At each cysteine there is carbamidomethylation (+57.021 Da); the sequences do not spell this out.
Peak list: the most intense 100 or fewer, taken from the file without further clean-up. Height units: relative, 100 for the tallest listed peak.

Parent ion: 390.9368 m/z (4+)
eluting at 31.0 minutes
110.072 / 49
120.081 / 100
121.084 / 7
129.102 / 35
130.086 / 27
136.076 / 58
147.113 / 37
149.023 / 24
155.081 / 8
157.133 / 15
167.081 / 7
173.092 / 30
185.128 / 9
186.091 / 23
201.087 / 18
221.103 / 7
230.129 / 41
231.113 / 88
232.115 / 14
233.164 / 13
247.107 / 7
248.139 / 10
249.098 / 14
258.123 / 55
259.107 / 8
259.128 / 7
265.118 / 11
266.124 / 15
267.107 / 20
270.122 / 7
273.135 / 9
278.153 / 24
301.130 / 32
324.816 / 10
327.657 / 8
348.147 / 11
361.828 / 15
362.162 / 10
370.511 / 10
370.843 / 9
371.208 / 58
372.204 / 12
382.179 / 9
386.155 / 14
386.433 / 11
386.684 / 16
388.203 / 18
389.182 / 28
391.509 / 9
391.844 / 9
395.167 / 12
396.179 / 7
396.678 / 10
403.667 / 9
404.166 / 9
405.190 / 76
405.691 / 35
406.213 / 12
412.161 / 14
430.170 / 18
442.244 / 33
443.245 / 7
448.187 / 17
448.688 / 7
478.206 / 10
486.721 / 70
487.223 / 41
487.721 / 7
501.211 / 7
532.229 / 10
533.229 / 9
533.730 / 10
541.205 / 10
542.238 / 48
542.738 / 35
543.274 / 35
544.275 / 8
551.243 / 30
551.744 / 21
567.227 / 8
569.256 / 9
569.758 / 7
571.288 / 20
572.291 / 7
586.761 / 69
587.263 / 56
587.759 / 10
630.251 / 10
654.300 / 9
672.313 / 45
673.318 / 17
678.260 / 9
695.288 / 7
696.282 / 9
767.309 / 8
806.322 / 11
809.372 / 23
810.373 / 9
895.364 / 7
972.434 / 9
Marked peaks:
- 147.113: y1
- 278.153: y2
- 406.213: y3
- 543.274: y4
- 672.313: y5
- 809.372: y6
- 405.190: y6²⁺
- 972.434: y7
- 486.721: y7²⁺
- 324.816: y7³⁺
- 551.243: y8²⁺
- 586.761: y9²⁺
- 129.102: y1-H2O
- 130.086: y1-NH3
- 388.203: y3-H2O
- 389.182: y3-NH3
- 654.300: y5-H2O
- 327.657: y5-H2O²⁺
- 396.678: y6-NH3²⁺
- 478.206: y7-NH3²⁺
- 542.238: y8-H2O²⁺
- 258.123: b2-H2O
- 259.107: b2-NH3
- 371.208: b3-H2O
- 442.244: b4-H2O
- 571.288: b5-H2O
- 569.256: b9-H2O²⁺
- 248.139: a2
- 386.433: precursor-H2O⁴⁺
- 386.684: precursor-NH3⁴⁺
- 157.133: internal-LA-CO
- 173.092: internal-AE-CO
- 185.128: internal-LA
- 201.087: internal-AE
- 249.098: internal-HE-H2O
- 266.124: internal-HQ
- 267.107: internal-HE
- 273.135: internal-YH-CO
- 301.130: internal-YH
- 386.155: internal-HEH-H2O
- 395.167: internal-EHQ
- 404.166: internal-HEH
- 412.161: internal-EYH-H2O
- 430.170: internal-EYH
- 501.211: internal-AEYH
- 532.229: internal-HEHQ
- 567.227: internal-YHEH
- 110.072: imm(H)
- 120.081: imm(F)
- 136.076: imm(Y)
- 121.084: imm(F) M+1
- 259.128: b2-H2O M+1
- 405.691: y6²⁺ M+1
- 443.245: b4-H2O M+1
- 487.223: y7²⁺ M+1
- 487.721: y7²⁺ M+2
- 542.738: y8-H2O²⁺ M+1
- 544.275: y4 M+1
- 551.744: y8²⁺ M+1
- 569.758: b9-H2O²⁺ M+1
- 572.291: b5-H2O M+1
- 587.263: y9²⁺ M+1
- 587.759: y9²⁺ M+2
- 673.318: y5 M+1
- 810.373: y6 M+1
Best match: QFLAEYHEHQMK (0.99)
Backbone bonds with an ion: 9 of 11
Precursor neutral mass: 1559.718 Da

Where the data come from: The sample was obtained from Homo sapiens. Cleaved with trypsin. Fragment ions were generated by HCD.